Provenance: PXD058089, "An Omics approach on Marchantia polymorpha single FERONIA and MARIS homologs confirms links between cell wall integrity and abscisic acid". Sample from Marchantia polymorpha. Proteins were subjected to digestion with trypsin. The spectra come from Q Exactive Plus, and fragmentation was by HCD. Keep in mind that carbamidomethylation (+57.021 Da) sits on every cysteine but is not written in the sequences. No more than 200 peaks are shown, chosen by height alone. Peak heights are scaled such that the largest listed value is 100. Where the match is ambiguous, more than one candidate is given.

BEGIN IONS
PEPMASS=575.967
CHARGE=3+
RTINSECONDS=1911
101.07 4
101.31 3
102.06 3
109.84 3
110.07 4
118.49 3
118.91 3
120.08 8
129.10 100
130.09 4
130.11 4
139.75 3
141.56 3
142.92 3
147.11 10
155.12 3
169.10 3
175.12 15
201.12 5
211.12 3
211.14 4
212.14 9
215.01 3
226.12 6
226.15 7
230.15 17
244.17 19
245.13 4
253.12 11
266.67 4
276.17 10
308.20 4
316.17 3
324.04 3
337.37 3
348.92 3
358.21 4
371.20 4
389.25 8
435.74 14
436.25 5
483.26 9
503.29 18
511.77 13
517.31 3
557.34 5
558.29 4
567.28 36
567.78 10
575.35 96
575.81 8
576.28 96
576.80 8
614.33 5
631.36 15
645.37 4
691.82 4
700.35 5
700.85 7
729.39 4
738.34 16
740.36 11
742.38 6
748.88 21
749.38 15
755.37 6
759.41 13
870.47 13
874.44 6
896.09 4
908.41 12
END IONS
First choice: TKPPLSNNDQQNLTR
ID confidence: firm
Modifications: none | Molecular formula: C71H120N24O26 | Calculated monoisotopic mass: 1724.8806 Da | Bond coverage: 9 of 14 | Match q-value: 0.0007 | Precursor neutral mass: 1724.879 Da
Peak assignments: 101.07 (imm. Q) | 175.12 (y1+) | 212.14 (b2-H2O+) | 230.15 (b2+) | 276.17 (y2+) | 308.20 (internal PPL) | 371.20 (y6-H2O++) | 389.25 (y3+) | 503.29 (y4+) | 614.33 (y5-NH3+) | 631.36 (y5+) | 691.82 (y12-NH3++) | 700.35 (y12++) | 740.36 (y13-NH3++) | 742.38 (y6-NH3+) | 748.88 (y13++) | 749.38 (y13++ 13C) | 759.41 (y6+) | 874.44 (y7+)